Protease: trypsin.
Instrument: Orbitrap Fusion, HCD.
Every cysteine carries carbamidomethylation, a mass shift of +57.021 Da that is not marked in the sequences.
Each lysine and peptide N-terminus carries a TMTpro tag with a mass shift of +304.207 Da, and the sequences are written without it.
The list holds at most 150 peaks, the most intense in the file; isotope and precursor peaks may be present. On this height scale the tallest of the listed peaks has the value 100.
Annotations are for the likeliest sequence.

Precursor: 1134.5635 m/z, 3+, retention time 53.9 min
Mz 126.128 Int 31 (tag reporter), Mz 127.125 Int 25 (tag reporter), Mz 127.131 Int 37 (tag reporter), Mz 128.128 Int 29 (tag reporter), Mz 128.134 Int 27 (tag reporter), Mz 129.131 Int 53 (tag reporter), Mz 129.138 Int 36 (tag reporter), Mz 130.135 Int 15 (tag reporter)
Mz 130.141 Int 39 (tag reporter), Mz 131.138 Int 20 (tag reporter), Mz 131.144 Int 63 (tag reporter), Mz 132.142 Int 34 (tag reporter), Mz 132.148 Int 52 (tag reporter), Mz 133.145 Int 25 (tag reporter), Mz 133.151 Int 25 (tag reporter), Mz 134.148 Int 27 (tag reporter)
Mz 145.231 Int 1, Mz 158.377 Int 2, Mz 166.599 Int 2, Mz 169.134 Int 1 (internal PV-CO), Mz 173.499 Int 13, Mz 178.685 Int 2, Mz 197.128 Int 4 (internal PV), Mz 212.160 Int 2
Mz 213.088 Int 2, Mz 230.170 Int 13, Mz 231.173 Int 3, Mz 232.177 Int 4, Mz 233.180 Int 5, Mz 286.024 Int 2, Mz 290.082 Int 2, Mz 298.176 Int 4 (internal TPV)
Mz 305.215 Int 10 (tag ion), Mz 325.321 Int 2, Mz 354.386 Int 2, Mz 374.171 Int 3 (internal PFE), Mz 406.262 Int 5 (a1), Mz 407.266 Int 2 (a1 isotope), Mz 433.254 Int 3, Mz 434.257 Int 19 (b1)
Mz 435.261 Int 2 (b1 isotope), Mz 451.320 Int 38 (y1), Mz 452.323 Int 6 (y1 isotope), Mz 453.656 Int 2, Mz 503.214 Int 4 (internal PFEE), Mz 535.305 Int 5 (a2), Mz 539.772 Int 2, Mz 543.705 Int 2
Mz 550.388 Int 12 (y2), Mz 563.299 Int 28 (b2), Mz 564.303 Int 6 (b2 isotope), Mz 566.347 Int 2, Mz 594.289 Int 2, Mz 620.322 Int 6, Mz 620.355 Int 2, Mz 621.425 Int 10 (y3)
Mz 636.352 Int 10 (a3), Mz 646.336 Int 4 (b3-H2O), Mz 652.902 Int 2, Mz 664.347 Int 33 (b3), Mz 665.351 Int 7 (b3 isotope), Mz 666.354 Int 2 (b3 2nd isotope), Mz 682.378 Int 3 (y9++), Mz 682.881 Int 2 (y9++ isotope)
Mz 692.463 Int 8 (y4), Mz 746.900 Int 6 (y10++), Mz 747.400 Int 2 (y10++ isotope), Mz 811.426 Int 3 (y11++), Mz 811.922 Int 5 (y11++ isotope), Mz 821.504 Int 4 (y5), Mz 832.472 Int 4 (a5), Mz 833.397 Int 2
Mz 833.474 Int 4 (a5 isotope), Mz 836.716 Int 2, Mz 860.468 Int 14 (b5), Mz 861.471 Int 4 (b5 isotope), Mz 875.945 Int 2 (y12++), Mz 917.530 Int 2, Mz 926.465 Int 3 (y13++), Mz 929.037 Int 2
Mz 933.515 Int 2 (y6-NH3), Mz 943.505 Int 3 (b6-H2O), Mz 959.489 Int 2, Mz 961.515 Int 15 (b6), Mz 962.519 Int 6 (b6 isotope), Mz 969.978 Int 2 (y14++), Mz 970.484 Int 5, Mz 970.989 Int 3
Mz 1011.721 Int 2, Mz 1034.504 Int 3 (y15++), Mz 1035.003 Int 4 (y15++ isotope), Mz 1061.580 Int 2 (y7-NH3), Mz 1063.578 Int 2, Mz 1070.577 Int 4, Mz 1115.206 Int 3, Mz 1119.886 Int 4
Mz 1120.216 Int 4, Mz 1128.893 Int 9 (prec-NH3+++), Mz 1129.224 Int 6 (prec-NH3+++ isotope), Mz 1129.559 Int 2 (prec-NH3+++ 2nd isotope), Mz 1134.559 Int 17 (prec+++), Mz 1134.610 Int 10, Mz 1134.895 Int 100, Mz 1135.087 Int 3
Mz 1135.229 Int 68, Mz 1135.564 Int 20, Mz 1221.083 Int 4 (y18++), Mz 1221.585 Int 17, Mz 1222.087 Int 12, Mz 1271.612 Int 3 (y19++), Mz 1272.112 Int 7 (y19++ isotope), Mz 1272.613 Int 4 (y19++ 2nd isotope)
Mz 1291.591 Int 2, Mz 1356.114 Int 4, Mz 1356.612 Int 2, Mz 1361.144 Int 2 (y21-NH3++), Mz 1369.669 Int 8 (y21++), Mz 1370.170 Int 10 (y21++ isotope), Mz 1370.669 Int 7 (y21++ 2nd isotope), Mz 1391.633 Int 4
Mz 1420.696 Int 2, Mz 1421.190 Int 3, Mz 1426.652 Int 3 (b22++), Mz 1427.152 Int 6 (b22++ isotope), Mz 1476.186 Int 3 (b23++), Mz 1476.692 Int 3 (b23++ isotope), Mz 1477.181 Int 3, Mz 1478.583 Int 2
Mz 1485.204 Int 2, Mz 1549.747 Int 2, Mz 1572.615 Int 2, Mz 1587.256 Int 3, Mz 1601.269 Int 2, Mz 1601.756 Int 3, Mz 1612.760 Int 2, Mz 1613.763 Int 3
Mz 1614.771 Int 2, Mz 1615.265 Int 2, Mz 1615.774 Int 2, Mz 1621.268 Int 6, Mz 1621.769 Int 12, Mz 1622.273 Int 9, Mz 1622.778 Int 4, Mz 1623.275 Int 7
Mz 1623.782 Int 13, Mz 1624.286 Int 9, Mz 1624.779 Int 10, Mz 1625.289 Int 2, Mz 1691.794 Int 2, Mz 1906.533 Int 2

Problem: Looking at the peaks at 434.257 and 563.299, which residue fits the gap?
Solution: That is a gap of 129.042, so it matches glutamate (E) (residue mass 129.043).

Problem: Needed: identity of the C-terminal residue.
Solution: Lysine [K].

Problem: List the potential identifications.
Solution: EETPVTPFEESTEEEREQEEAAVK (99%)

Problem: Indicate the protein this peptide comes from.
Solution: Sperm surface protein Sp17 (Spa17, A6KRK5), residues 94 to 117.

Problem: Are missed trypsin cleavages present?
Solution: The number of missed sites is 1: after R16.